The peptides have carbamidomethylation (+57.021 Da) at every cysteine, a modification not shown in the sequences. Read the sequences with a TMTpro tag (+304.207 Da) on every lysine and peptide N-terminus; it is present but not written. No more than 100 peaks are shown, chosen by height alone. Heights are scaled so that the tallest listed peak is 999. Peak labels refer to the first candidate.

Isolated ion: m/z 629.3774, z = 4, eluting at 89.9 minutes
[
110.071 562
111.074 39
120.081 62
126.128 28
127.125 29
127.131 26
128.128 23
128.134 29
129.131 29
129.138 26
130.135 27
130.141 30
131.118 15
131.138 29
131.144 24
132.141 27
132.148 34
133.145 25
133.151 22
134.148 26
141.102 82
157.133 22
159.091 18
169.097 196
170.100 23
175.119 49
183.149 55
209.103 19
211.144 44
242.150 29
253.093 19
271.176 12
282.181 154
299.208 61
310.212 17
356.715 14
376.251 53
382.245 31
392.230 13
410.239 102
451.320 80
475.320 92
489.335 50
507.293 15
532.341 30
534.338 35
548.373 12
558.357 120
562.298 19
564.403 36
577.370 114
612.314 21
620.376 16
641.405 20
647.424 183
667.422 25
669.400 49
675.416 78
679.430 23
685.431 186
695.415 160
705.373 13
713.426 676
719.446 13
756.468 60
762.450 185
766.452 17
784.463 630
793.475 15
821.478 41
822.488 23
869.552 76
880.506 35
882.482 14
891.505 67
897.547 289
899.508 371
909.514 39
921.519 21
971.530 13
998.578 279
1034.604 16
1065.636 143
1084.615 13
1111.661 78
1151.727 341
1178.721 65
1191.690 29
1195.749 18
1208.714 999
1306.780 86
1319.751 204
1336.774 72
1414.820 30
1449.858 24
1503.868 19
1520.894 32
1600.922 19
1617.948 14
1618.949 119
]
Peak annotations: 175.119 y1 +R; 534.338 y4 +FVL; 647.424 y5 +L; 762.450 y6 +D; 899.508 y7 +H; 998.578 y8 +V; 1111.661 y9 +I; 1208.714 y10 +P; 1336.774 y11 +Q; 1449.858 y12 +L; 1520.894 y13 +A; 1617.948 y14 +P; 376.251 b1 +A; 475.320 b2 +V; 713.426 b4 +TH; 784.463 b5 +A; 897.547 b6 +I; 1065.636 b8 +PA; 1178.721 b9 +L; 1306.780 b10 +Q; 271.176 y2-NH3; 882.482 y7-NH3; 1191.690 y10-NH3; 1319.751 y11-NH3; 1503.868 y13-NH3; 1600.922 y14-NH3; 558.357 b3-H2O; 695.415 b4-H2O; 766.452 b5-H2O; 548.373 a3; 685.431 a4; 756.468 a5; 869.552 a6; 141.102 int PA-CO; 169.097 int PA; 183.149 int IP-CO; 209.103 int HA; 211.144 int IP; 242.150 int LQ; 253.093 int HD; 282.181 int AIP; 310.212 int PIV; 410.239 int PALQ; 507.293 int PALQP; 562.298 int PIVHD; 620.376 int PALQPI; 110.071 imm H; 120.081 imm F; 126.128 reporter; 127.125 reporter; 127.131 reporter; 128.128 reporter; 128.134 reporter; 129.131 reporter; 129.138 reporter; 130.135 reporter; 130.141 reporter; 131.138 reporter; 131.144 reporter; 132.141 reporter; 132.148 reporter; 133.145 reporter; 133.151 reporter; 134.148 reporter; 111.074 imm H+i; 170.100 int PA+i
Best hit: AVTHAIPALQPIVHDLFVLR
Match probability: 0.99
Modified residues: only the fixed ones
Chemical formula: C112[13C]7H193N29[15N]2O28
Error: -0.1 ppm
Backbone bonds with an ion: 16 of 19
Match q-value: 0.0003
Organism: Rattus norvegicus
Residues the ladder does not order: T3-H4, F17-L19

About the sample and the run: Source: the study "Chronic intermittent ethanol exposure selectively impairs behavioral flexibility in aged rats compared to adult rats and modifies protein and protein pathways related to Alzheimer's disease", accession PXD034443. The sample analysed here came from Rattus norvegicus. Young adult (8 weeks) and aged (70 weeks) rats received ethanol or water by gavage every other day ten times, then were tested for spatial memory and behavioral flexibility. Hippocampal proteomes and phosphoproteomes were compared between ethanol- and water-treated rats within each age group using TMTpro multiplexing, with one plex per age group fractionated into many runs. Digestion was done with trypsin. Instrument for these spectra: Q Exactive HF.